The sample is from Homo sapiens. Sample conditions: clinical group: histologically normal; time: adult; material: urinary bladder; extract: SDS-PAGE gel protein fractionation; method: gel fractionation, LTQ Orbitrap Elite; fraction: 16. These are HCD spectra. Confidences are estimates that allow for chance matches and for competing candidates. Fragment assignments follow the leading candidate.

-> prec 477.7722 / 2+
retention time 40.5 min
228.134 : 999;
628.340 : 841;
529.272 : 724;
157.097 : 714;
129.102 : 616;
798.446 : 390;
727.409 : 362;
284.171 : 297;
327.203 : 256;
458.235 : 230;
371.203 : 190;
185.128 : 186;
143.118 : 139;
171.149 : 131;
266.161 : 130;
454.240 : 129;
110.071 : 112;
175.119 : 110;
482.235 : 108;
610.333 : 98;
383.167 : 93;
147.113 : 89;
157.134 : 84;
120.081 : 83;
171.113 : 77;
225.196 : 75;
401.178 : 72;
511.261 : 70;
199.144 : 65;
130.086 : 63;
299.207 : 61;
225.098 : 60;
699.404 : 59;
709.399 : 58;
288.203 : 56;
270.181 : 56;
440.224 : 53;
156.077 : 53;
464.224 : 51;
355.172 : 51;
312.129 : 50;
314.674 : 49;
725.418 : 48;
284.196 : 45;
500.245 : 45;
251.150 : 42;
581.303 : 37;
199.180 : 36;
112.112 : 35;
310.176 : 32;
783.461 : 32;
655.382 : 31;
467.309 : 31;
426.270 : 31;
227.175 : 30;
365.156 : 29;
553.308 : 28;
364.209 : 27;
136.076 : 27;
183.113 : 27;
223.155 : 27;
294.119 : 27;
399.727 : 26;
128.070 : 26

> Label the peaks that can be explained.
147.113 is y1+ +K | 284.171 is y2+ +H | 371.203 is y3+ +S | 458.235 is y4+ +S | 529.272 is y5+ +A | 628.340 is y6+ +V | 314.674 is y6++ | 727.409 is y7+ +V | 364.209 is y7++ | 798.446 is y8+ +A | 399.727 is y8++ | 157.097 is b1+ +[Carbamyl]-L | 228.134 is b2+ +A | 327.203 is b3+ +V | 426.270 is b4+ +V | 130.086 is y1-NH3+ | 266.161 is y2-H2O+ | 440.224 is y4-H2O+ | 511.261 is y5-H2O+ | 610.333 is y6-H2O+ | 709.399 is y7-H2O+ | 129.102 is a1+ | 299.207 is a3+ | 143.118 is internal AV-CO | 171.113 is internal AV | 171.149 is internal VV-CO | 199.144 is internal VV | 225.098 is internal SH | 270.181 is internal AVV | 294.119 is internal SSH-H2O | 312.129 is internal SSH | 383.167 is internal ASSH | 110.071 is imm(H)

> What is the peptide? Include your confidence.
[Carbamyl]-LAVVASSHK
Assignment confidence: 0.99